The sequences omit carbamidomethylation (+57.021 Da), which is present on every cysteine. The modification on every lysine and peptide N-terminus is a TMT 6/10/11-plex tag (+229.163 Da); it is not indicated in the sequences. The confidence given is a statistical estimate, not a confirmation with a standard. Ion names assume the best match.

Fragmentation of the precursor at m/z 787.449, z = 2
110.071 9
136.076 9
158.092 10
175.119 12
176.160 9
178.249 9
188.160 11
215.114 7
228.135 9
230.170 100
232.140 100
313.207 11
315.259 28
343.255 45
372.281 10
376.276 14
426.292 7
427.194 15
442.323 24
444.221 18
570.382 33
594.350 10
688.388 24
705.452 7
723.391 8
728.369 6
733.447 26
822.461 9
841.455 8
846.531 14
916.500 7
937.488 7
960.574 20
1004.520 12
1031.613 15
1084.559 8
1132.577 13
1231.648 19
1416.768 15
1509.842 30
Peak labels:
175.119 → y1
232.140 → y2
444.221 → y4
728.369 → y7
841.455 → y8
1004.520 → y9
1132.577 → y10
1231.648 → y11
343.255 → b1
442.323 → b2
570.382 → b3
733.447 → b4
846.531 → b5
960.574 → b6
1031.613 → b7
158.092 → y1-NH3
215.114 → y2-NH3
427.194 → y4-NH3
315.259 → a1
705.452 → a4
228.135 → internal VQ
136.076 → Y immonium
230.170 → tag ion
Peptide: LVQYLNAVPDGR (very strong)
Intensity explained: 74%
From protein: Cell migration-inducing and hyaluronan-binding protein (CEMIP, Q8WUJ3)
Residues: 219-230
Measured neutral mass: 1572.883 Da
Order taken from the database: P9-D10

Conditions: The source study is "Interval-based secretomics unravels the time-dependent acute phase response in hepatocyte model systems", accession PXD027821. The sample under study is from Homo sapiens. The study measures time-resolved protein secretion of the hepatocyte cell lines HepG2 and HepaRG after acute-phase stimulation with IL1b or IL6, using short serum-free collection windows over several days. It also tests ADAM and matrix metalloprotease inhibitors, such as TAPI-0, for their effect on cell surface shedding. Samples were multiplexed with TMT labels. Proteolytic enzyme: trypsin. The peptides were measured on Q Exactive.